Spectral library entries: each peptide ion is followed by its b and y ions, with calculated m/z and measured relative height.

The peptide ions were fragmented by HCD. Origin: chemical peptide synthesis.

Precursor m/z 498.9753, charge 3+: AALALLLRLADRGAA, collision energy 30
143.081 12 b2
256.166 11 b3
327.203 4 b4
374.215 4 y4
415.236 2 y8++
440.287 1 b5
471.778 9 y9++
528.320 25 y10++
560.279 1 y6
584.862 58 y11++
620.380 100 y12++
673.363 3 y7
676.922 85 y13++
712.441 17 y14++

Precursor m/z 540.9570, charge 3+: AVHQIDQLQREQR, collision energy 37
171.113 4 b2
175.119 17 y1
303.178 38 y2
308.172 19 b3
358.694 2 y5++
415.236 2 y6++
432.220 7 y3
436.230 5 b4
479.265 65 y7++
517.275 1 b9++
536.778 16 y8++
593.320 56 y9++
657.350 100 y10++
664.341 2 b6
725.879 36 y11++
775.413 1 y12++
957.522 1 y7

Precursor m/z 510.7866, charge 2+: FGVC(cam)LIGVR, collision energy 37
175.119 27 y1
205.097 33 b2
274.187 2 y2
304.166 5 b3
331.209 30 y3
359.207 5 y6++
444.293 36 y4
557.377 43 y5
717.408 100 y6
816.476 20 y7
873.497 51 y8

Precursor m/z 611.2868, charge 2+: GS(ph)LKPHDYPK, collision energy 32
147.113 5 y1
244.166 36 y2
378.687 3 y6++
407.229 21 y3
442.735 7 y7++
499.277 1 y8++
522.256 7 y4
659.315 6 y5
756.367 100 y6
884.462 7 y7

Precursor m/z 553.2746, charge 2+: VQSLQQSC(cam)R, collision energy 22
175.119 3 y1
228.134 84 b2
315.166 13 b3
335.150 4 y2
339.653 1 y5++
422.182 13 y3
428.250 6 b4
439.711 4 y7++
503.740 23 y8++
550.240 19 y4
556.309 6 b5
678.299 24 y5
684.367 4 b6
791.383 11 y6
878.415 100 y7

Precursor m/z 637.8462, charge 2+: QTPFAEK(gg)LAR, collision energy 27
175.119 7 y1
230.114 14 b2
246.156 4 y2
359.240 3 y3
474.767 2 y7++
523.293 100 y8++
573.817 4 y9++
601.378 8 y4
730.421 13 y5
801.458 20 y6
948.526 9 y7
1045.579 66 y8
1146.627 1 y9